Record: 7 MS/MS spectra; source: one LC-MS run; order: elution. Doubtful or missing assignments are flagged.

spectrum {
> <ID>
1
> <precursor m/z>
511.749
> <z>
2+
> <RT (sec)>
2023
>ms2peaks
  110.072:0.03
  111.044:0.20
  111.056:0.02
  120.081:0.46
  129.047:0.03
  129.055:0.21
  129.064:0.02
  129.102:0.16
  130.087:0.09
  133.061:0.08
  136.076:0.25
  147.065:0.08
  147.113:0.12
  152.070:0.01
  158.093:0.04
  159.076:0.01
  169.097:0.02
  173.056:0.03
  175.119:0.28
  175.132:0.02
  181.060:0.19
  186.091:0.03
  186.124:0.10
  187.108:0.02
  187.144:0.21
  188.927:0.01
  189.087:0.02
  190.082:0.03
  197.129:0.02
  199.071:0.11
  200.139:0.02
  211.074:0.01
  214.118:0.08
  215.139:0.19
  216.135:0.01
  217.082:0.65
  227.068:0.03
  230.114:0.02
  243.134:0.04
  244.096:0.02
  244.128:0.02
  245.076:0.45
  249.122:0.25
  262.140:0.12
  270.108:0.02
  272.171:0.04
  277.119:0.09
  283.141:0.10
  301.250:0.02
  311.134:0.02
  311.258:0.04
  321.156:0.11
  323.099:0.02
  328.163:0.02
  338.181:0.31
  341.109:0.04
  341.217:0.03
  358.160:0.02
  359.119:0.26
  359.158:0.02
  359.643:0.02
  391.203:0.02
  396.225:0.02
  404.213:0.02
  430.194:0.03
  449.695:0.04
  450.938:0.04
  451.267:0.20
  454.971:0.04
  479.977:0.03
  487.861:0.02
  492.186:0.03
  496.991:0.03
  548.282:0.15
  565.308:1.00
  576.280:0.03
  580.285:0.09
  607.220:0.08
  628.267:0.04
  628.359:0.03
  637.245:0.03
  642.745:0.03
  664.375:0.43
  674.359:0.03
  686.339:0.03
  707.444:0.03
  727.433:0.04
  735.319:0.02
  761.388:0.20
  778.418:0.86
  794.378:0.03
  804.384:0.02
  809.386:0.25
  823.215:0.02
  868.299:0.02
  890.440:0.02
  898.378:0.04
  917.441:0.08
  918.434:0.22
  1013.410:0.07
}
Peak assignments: {"y1": 175.119, "y2": 338.181, "y3": 451.267, "y4": 565.308, "y5": 664.375, "y6": 778.418, "b2": 245.076, "b3": 359.119, "y1-NH3": 158.093, "y2-NH3": 321.156, "y4-NH3": 548.282, "y6-NH3": 761.388, "y7-NH3": 890.440, "b2-H2O": 227.068, "b3-H2O": 341.109, "a2": 217.082, "internal NV-CO": 186.124, "internal NV": 214.118, "internal NVN": 328.163, "Imm-Y": 136.076}
Top hit: DENVNIYR
Assignment confidence: secure
PTMs: none
Molecular formula: C43H67N13O16
Calculated mass: 1021.4829 Da

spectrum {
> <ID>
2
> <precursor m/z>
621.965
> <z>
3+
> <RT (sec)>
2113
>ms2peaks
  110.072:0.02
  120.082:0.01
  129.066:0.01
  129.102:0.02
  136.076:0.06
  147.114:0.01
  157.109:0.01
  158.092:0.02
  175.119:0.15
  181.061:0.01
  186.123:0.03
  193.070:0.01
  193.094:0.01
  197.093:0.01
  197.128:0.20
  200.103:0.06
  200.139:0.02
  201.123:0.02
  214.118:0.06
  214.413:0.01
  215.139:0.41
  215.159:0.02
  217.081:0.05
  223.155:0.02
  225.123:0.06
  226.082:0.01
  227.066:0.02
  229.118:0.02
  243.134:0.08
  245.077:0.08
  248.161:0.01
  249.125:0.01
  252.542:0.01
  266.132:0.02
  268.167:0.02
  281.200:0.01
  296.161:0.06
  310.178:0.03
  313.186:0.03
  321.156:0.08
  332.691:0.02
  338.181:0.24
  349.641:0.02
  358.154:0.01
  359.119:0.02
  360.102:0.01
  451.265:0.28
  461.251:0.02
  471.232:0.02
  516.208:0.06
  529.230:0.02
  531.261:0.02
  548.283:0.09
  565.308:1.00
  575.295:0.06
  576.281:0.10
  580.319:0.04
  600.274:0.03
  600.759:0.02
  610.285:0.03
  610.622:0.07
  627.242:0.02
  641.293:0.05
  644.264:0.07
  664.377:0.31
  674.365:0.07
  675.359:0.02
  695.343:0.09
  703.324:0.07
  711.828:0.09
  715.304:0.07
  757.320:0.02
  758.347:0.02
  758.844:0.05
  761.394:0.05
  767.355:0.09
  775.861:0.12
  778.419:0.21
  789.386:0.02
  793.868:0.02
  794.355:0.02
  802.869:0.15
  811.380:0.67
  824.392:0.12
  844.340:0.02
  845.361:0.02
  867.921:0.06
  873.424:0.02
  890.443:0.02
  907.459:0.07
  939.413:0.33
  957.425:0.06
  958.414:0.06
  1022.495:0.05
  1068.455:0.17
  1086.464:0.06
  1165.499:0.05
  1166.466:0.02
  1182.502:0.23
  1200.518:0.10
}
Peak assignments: {"y1": 175.119, "y2": 338.181, "y3": 451.265, "y4": 565.308, "y5": 664.377, "y5(2+)": 332.691, "y6": 778.419, "y7": 907.459, "y8": 1022.495, "y11(2+)": 711.828, "y12(2+)": 775.861, "y13(2+)": 811.380, "y14(2+)": 867.921, "b2": 243.134, "b8": 957.425, "b9": 1086.464, "b10": 1200.518, "b10(2+)": 600.759, "y1-H2O": 157.109, "y1-NH3": 158.092, "y2-NH3": 321.156, "y4-NH3": 548.283, "y6-NH3": 761.394, "y11-NH3(2+)": 703.324, "y12-NH3(2+)": 767.355, "y13-NH3(2+)": 802.869, "b2-H2O": 225.123, "b3-H2O": 296.161, "b5-H2O": 580.319, "b6-H2O": 695.343, "b7-H2O": 824.392, "b8-H2O": 939.413, "b9-H2O": 1068.455, "b10-H2O": 1182.502, "b11-H2O(2+)": 641.293, "a2": 215.139, "internal NV-CO": 186.123, "internal AQ": 200.103, "internal NV": 214.118, "internal DE-CO": 217.081, "internal DE-H2O": 227.066, "internal DE": 245.077, "internal LAQ": 313.186, "internal DEN": 359.119, "internal DED": 360.102, "internal AQRD": 471.232, "Imm-Y": 136.076}
Top hit: ELAQRDEDENVNIYR
Assignment confidence: secure
PTMs: none
Molecular formula: C77H122N24O30
Calculated mass: 1862.8759 Da

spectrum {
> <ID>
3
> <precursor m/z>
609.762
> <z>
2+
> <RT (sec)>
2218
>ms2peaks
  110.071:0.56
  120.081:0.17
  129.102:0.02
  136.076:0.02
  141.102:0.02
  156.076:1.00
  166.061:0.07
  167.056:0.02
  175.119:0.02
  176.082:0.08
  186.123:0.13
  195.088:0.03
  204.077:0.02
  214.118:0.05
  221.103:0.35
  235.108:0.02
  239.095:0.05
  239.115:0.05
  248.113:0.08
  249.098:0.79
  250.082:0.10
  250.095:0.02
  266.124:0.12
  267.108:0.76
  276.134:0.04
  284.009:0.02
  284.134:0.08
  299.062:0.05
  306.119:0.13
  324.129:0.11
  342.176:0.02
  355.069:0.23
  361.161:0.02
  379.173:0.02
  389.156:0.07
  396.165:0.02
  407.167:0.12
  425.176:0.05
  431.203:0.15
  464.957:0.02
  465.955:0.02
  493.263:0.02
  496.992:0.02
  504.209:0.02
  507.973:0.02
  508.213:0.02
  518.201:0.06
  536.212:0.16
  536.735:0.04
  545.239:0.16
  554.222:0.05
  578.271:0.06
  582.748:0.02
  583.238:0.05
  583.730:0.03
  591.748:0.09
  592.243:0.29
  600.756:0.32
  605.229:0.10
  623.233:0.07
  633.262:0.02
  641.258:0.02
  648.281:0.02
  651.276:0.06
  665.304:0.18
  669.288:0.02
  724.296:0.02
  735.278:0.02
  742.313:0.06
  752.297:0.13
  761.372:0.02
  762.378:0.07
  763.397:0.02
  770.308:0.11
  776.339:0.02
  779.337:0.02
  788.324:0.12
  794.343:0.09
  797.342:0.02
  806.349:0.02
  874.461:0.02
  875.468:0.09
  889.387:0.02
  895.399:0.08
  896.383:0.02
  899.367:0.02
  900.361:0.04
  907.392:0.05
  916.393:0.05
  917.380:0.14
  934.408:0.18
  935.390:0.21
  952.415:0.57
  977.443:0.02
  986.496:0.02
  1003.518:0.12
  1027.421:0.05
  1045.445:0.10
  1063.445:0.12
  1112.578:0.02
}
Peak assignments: {"y1": 156.076, "y2": 284.134, "y3": 431.203, "y4": 578.271, "y5": 665.304, "y6": 794.343, "y7": 895.399, "y8": 952.415, "y9(2+)": 545.239, "b2": 267.108, "b3": 324.129, "b4": 425.176, "b5": 554.222, "b6": 641.258, "b7": 788.324, "b8": 935.390, "b9": 1063.445, "y2-H2O": 266.124, "y5-NH3": 648.281, "y6-H2O": 776.339, "y8-H2O": 934.408, "b2-H2O": 249.098, "b3-H2O": 306.119, "b4-H2O": 407.167, "b5-H2O": 536.212, "b7-H2O": 770.308, "b8-H2O": 917.380, "b9-H2O": 1045.445, "a2": 239.115, "a8": 907.392, "p-H2O(2+)": 600.756, "internal HG": 195.088, "internal SF": 235.108, "internal FQ": 276.134, "Imm-H": 110.071, "Imm-F": 120.081}
Top hit: EHGTESFFQH
Assignment confidence: secure
PTMs: none
Molecular formula: C54H71N15O18
Calculated mass: 1217.5102 Da

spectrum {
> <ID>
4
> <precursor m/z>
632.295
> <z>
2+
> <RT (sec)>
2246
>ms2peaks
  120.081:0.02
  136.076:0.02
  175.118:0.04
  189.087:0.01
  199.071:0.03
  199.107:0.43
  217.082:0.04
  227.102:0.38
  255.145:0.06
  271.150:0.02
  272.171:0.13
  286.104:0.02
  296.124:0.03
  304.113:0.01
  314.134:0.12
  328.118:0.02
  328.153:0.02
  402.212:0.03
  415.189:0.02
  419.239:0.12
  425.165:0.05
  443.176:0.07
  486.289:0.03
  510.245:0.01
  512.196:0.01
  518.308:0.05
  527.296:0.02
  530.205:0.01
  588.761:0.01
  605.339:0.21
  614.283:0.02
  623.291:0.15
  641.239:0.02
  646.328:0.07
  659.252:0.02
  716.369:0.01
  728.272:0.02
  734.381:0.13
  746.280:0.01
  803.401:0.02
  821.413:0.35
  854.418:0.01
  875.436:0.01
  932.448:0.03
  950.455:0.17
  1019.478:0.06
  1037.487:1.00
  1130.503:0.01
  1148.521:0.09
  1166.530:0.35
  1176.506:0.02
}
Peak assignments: {"y1": 175.118, "y2": 272.171, "y3": 419.239, "y4": 518.308, "y5": 605.339, "y6": 734.381, "y7": 821.413, "y8": 950.455, "y9": 1037.487, "y10": 1166.530, "b2": 227.102, "b3": 314.134, "b4": 443.176, "b5": 530.205, "b6": 659.252, "b7": 746.280, "y2-NH3": 255.145, "y3-NH3": 402.212, "y6-H2O": 716.369, "y7-H2O": 803.401, "y8-H2O": 932.448, "y9-H2O": 1019.478, "y9-H2O(2+)": 510.245, "y10-H2O": 1148.521, "b3-H2O": 296.124, "b4-H2O": 425.165, "b5-H2O": 512.196, "b6-H2O": 641.239, "b7-H2O": 728.272, "a2": 199.107, "p-H2O(2+)": 623.291, "internal ES-CO": 189.087, "internal ES-H2O": 199.071, "internal ES": 217.082, "internal SES-H2O": 286.104, "internal SES": 304.113, "Imm-F": 120.081}
Top hit: PESESESVFPR
Assignment confidence: secure
PTMs: none
Molecular formula: C54H82N14O21
Calculated mass: 1262.5779 Da

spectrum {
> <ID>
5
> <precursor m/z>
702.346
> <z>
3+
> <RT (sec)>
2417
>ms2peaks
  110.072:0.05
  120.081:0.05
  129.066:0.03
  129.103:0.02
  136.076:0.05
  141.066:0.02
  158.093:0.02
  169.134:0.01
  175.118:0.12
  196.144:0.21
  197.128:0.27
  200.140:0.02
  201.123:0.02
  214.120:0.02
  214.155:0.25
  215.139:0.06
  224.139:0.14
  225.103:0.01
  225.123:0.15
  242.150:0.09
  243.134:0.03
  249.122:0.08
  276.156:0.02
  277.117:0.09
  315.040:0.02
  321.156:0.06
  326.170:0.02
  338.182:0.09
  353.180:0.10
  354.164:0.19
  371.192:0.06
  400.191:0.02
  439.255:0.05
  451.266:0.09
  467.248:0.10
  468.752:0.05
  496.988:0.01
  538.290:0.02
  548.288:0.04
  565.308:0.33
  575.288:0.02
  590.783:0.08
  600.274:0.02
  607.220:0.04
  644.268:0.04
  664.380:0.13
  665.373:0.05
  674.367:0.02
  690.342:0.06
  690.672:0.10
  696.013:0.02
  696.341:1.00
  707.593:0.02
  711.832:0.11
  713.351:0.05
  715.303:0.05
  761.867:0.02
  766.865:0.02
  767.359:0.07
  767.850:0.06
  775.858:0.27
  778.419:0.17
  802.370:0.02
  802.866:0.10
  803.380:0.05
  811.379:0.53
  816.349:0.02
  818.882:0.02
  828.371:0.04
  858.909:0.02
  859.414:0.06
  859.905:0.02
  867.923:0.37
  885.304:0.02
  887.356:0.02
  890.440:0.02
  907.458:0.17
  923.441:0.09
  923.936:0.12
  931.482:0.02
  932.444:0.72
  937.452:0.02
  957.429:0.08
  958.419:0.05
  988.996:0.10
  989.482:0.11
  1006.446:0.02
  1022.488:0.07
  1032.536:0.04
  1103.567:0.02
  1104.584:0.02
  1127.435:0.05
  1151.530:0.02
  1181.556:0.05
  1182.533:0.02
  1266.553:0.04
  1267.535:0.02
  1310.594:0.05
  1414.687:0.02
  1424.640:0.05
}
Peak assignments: {"y1": 175.118, "y2": 338.182, "y3": 451.266, "y4": 565.308, "y5": 664.380, "y6": 778.419, "y7": 907.458, "y8": 1022.488, "y9": 1151.530, "y10": 1266.553, "y11(2+)": 711.832, "y12(2+)": 775.858, "y13(2+)": 811.379, "y14(2+)": 867.923, "y15(2+)": 932.444, "b2": 242.150, "b3": 371.192, "y1-NH3": 158.093, "y2-NH3": 321.156, "y7-NH3": 890.440, "y13-H2O(2+)": 802.370, "y13-NH3(2+)": 802.866, "y14-H2O(2+)": 858.909, "y14-NH3(2+)": 859.414, "y15-H2O(2+)": 923.441, "y15-NH3(2+)": 923.936, "b2-H2O": 224.139, "b2-NH3": 225.123, "b3-H2O": 353.180, "b3-NH3": 354.164, "b4-NH3": 467.248, "b5-NH3": 538.290, "b8-H2O(2+)": 468.752, "b10-H2O(2+)": 590.783, "b11-NH3": 1310.594, "b14-H2O(2+)": 818.882, "a2": 214.155, "p-H2O(3+)": 696.341, "internal NV": 214.120, "internal LE-CO": 215.139, "internal LE": 243.134, "internal QRD": 400.191, "Imm-Y": 136.076}
Top hit: QLELAQRDEDENVNIYR
Assignment confidence: secure
PTMs: none
Molecular formula: C88H141N27O33
Calculated mass: 2104.0185 Da

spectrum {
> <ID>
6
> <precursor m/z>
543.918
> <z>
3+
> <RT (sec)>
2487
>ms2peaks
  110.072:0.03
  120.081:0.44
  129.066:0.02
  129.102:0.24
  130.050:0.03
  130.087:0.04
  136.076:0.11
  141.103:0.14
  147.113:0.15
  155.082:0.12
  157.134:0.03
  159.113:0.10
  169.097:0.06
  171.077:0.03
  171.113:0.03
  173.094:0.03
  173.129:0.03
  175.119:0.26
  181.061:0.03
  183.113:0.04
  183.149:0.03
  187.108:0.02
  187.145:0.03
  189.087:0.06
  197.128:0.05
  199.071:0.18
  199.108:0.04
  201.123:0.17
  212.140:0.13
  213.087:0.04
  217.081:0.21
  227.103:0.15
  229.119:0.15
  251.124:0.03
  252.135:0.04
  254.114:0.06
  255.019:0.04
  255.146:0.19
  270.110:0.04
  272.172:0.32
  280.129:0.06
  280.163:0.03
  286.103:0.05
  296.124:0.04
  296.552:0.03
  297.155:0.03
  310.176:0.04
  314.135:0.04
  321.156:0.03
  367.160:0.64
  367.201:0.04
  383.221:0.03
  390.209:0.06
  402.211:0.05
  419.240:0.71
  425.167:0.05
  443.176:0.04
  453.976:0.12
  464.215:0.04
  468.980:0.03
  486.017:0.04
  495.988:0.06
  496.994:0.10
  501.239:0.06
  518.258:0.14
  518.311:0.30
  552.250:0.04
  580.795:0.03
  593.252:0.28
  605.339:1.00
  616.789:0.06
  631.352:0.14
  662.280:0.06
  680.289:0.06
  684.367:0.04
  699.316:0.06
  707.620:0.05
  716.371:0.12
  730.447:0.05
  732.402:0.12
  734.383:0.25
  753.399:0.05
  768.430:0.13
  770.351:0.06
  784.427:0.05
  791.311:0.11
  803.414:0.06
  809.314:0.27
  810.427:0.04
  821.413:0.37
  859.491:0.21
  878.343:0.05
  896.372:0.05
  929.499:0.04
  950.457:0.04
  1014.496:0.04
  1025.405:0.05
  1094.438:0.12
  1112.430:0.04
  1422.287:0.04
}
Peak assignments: {"y1": 175.119, "y2": 272.172, "y3": 419.240, "y4": 518.311, "y5": 605.339, "y6": 734.383, "y7": 821.413, "y8": 950.457, "b2": 155.082, "b3": 252.135, "b4": 367.160, "b5": 464.215, "b6": 593.252, "b7": 680.289, "b10": 1025.405, "b11": 1112.430, "y2-NH3": 255.146, "y3-NH3": 402.211, "y6-H2O": 716.371, "b7-H2O": 662.280, "b9-H2O": 878.343, "internal SV-CO": 159.113, "internal SV-H2O": 169.097, "internal SV": 187.108, "internal ES-CO": 189.087, "internal ES-H2O": 199.071, "internal PE-CO": 199.108, "internal PD": 213.087, "internal ES": 217.081, "internal PE": 227.103, "internal GPD": 270.110, "internal PES-H2O": 296.124, "internal PES": 314.135, "internal PESE": 443.176, "Imm-F": 120.081}
Top hit: PGPDPESESESVFPR
Assignment confidence: secure
PTMs: none
Molecular formula: C70H104N18O27
Calculated mass: 1628.7318 Da

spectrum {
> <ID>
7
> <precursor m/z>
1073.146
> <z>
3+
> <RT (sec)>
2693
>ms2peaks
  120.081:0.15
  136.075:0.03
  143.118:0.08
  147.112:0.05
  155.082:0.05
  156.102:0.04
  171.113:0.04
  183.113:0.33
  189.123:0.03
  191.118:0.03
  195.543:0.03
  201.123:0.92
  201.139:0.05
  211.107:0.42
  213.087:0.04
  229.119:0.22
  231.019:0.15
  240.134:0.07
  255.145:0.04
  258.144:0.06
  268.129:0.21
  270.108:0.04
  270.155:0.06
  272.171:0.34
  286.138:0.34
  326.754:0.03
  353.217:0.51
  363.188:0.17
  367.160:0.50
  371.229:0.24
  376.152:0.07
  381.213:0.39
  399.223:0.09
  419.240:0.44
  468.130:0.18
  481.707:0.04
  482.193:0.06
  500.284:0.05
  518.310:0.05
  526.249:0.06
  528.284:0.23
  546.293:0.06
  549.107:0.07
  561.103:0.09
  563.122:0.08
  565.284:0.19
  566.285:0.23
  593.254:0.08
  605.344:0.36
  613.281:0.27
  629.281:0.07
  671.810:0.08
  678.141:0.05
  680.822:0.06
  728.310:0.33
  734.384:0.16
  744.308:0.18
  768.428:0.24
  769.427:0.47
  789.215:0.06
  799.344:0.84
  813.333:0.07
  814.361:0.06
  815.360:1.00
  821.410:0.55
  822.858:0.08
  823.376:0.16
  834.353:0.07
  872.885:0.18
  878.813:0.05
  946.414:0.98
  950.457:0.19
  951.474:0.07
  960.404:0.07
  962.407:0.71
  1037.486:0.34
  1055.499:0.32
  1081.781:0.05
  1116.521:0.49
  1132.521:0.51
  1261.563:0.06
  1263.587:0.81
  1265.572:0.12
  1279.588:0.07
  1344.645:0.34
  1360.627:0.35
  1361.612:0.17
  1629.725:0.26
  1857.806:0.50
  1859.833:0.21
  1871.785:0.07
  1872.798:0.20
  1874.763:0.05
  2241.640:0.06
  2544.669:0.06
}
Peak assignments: {"y1": 147.112, "y3": 363.188, "y15(2+)": 872.885, "y16": 1857.806, "b2": 201.123, "b13": 1360.627, "b2-H2O": 183.113, "b10-H2O": 951.474, "Imm-F": 120.081}
Top hit: TVPIAVGESDFEN[Deamidated]LNTEEFSSESELEESK
Assignment confidence: uncertain

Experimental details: Sample organism: Homo sapiens. The experiment used HCD for fragmentation.